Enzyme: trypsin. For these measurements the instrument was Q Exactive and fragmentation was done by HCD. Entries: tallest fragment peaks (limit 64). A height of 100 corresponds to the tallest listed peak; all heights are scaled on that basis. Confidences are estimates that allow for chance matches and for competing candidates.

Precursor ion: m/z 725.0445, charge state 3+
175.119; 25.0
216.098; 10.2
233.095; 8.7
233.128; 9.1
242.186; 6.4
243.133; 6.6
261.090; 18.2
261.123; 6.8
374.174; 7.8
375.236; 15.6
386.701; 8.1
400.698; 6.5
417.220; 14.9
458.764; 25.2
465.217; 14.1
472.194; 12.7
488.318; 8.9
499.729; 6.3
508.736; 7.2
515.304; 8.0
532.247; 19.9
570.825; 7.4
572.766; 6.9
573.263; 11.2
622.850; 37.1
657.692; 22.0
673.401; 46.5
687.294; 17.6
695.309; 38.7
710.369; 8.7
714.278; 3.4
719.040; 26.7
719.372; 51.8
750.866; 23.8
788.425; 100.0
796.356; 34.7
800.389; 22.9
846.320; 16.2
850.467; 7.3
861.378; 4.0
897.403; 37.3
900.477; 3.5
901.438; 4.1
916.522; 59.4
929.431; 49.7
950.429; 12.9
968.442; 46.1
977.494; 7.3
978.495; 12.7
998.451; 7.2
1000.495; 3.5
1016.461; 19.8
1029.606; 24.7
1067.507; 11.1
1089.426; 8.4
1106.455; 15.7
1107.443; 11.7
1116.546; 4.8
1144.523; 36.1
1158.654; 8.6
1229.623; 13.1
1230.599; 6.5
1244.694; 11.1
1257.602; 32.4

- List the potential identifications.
  SDRDVNLESQLKDGQITVR (99%)

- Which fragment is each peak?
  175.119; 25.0 y1
216.098; 10.2 internal SQ
233.095; 8.7 n/a
233.128; 9.1 n/a
242.186; 6.4 internal LK
243.133; 6.6 internal LE
261.090; 18.2 n/a
261.123; 6.8 n/a
374.174; 7.8 n/a
375.236; 15.6 y3
386.701; 8.1 n/a
400.698; 6.5 b7²⁺
417.220; 14.9 n/a
458.764; 25.2 y8²⁺
465.217; 14.1 b8²⁺
472.194; 12.7 n/a
488.318; 8.9 y4
499.729; 6.3 b9-H2O²⁺
508.736; 7.2 b9²⁺
515.304; 8.0 y9²⁺
532.247; 19.9 n/a
570.825; 7.4 y10-NH3²⁺
572.766; 6.9 b10²⁺
573.263; 11.2 b5
622.850; 37.1 y11²⁺
657.692; 22.0 y17³⁺
673.401; 46.5 y6
687.294; 17.6 n/a
695.309; 38.7 n/a
710.369; 8.7 n/a
714.278; 3.4 n/a
719.040; 26.7 precursor-H2O³⁺
719.372; 51.8 precursor-NH3³⁺
750.866; 23.8 b13²⁺
788.425; 100.0 y7
796.356; 34.7 n/a
800.389; 22.9 b7
846.320; 16.2 n/a
850.467; 7.3 y15²⁺
861.378; 4.0 n/a
897.403; 37.3 n/a
900.477; 3.5 n/a
901.438; 4.1 a8
916.522; 59.4 y8
929.431; 49.7 b8
950.429; 12.9 n/a
968.442; 46.1 n/a
977.494; 7.3 n/a
978.495; 12.7 n/a
998.451; 7.2 b9-H2O
1000.495; 3.5 n/a
1016.461; 19.8 b9
1029.606; 24.7 y9
1067.507; 11.1 n/a
1089.426; 8.4 n/a
1106.455; 15.7 n/a
1107.443; 11.7 n/a
1116.546; 4.8 n/a
1144.523; 36.1 b10
1158.654; 8.6 n/a
1229.623; 13.1 n/a
1230.599; 6.5 n/a
1244.694; 11.1 y11
1257.602; 32.4 b11